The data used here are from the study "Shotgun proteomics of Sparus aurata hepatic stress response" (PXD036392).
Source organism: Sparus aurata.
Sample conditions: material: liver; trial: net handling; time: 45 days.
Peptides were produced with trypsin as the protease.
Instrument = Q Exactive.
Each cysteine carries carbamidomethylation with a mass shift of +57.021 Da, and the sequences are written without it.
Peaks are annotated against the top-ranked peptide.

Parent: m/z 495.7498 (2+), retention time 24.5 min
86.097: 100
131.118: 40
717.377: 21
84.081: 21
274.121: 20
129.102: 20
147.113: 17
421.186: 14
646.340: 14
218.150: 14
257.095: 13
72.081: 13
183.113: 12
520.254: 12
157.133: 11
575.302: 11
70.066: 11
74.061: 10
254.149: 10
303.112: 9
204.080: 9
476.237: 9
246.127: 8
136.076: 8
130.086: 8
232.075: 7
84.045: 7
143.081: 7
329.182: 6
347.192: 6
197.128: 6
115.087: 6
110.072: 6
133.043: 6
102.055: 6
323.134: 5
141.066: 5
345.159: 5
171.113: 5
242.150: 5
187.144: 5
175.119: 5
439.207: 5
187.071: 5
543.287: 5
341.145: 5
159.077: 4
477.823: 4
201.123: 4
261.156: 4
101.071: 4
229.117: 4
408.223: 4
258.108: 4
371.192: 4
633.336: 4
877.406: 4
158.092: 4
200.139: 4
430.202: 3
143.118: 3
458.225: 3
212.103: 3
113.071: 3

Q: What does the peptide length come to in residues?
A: Its length is 9 residues.

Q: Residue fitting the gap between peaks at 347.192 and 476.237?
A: That is a gap of 129.045, so it matches glutamate (E) (residue mass 129.043).

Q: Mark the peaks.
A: immonium V (72.081), immonium E-H2O (84.045), immonium K-NH3 (84.081), immonium L/I (86.097), immonium E (102.055), int. AA-CO (115.087), y1-H2O (129.102), y1-NH3 (130.086), immonium C(cam) (133.043), int. AA (143.081), int. AV-CO (143.118), y1 (147.113), int. AV (171.113), y2-H2O (200.139), y2-NH3 (201.123), int. CA-CO (204.080), y2 (218.150), int. VE (229.117), int. CA (232.075), int. AAV (242.150), a2 (246.127), b2 (274.121), int. CAA (303.112), y3-H2O (329.182), b3 (345.159), y3 (347.192), int. AAVE (371.192), y8-H2O 2+ (430.202), y8 2+ (439.207), y4-H2O (458.225), y4 (476.237), y5 (575.302), y6 (646.340), y7 (717.377), y8 (877.406)

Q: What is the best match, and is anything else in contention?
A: LCAAVEEAK [99%]

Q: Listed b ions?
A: b2 and b3.

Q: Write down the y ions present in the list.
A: y1, y2, y3, y4, y5, y6, y7 and y8.

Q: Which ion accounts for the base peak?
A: The signal at m/z 86.097 is annotated immonium L/I: the immonium ion of leucine or isoleucine.

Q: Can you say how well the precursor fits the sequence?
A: m/z (calc) = 495.7499; error = -0.1 ppm.